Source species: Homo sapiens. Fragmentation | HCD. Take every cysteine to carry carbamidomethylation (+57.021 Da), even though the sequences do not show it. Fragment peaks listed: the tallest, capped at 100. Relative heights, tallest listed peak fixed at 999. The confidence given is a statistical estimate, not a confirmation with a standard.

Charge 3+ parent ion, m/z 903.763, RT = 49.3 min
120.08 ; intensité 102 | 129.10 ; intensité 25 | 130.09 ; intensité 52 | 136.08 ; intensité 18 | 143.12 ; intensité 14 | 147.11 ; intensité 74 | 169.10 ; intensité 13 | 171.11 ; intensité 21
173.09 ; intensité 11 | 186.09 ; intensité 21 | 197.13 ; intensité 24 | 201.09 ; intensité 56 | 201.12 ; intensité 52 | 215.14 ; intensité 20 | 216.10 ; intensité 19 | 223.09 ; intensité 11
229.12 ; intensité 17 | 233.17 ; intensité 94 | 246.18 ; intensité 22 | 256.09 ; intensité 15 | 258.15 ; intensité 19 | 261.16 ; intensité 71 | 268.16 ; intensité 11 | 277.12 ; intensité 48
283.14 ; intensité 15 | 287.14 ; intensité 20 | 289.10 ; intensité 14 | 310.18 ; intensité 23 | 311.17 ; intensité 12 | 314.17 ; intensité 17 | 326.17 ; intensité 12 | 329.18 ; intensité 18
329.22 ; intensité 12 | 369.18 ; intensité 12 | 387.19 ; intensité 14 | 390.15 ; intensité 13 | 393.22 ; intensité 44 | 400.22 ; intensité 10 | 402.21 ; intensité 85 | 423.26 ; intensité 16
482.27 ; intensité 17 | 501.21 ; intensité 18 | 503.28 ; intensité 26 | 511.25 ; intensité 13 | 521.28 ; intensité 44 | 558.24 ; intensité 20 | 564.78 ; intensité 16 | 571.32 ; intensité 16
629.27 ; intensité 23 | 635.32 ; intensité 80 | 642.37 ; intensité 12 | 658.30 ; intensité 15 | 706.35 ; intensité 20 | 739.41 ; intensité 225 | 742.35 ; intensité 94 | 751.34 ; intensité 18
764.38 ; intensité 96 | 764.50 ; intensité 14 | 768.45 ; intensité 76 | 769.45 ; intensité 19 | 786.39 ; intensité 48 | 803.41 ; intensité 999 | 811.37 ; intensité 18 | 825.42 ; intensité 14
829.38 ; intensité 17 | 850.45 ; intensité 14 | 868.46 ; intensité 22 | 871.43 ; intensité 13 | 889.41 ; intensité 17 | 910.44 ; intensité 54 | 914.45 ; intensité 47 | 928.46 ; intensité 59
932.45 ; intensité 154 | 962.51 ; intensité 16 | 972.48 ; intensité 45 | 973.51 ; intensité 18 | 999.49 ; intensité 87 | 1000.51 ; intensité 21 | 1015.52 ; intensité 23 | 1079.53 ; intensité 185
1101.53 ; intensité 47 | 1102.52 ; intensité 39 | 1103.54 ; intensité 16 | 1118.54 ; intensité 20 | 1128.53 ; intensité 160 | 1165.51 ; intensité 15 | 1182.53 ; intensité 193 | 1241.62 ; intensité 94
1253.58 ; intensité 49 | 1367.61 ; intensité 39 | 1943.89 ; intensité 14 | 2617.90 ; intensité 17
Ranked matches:
  YHEQLTVAEITNACFEPANQM(+15.99)VK (very high)
PTMs: oxidation on M21
Formula: C117H181N31O39S2
Theoretical neutral mass: 2708.2574 Da
Share of listed intensity explained: 60%
Neutral mass: 2708.267 Da
Order not shown by the fragments: Y1-Q4, L5-V7, A8-C14
Assigned peaks: Imm-F = 120.08, y1-H2O = 129.10, y1-NH3 = 130.09, Imm-Y = 136.08, internal VA-CO = 143.12, y1 = 147.11, internal PA = 169.10, internal VA = 171.11, internal AE-CO = 173.09, internal NA = 186.09, internal LT-H2O = 197.13, internal AE = 201.09, internal TV = 201.12, internal LT = 215.14, internal TN = 216.10, y2 = 246.18, internal FE = 277.12, internal PAN = 283.14, internal TNA = 287.14, internal ITN-H2O = 311.17, internal AEI = 314.17, internal ITN = 329.18, y3-CH4SO = 329.22, internal NQM(+15.99) = 390.15, y3 = 393.22, internal ITNA = 400.22, y7++ = 402.21, y4 = 521.28, b4 = 558.24, y5-CH4SO = 571.32, y5 = 635.32, y6 = 706.35, y7-CH4SO = 739.41, y7-NH3 = 786.39, y7 = 803.41, y14-NH3++ = 811.37, y8-CH4SO = 868.46, b7 = 871.43, b15++ = 889.41, y8-H2O = 914.45, y8 = 932.45, y9-CH4SO = 1015.52, y9 = 1079.53